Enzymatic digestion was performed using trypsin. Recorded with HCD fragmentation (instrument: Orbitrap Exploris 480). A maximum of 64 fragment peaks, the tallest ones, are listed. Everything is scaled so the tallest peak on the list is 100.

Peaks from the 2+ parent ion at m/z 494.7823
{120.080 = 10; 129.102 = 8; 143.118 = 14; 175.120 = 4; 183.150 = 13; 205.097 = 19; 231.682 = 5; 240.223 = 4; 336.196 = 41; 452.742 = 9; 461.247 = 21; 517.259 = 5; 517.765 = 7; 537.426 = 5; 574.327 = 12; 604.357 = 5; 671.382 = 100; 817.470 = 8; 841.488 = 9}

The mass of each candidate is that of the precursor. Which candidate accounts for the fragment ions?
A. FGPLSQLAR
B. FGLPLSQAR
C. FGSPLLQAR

FGLPLSQAR, listed as B. Matched b and y ion counts: 4 for A, 7 for B and 3 for C.

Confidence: firm, 99%
Labelled peaks: 175.120 [y1 +R], 461.247 [y4 +SQA], 574.327 [y5 +L], 671.382 [y6 +P], 336.196 [y6++], 841.488 [y8 +GL], 205.097 [b2 +FG], 120.080 [immonium F]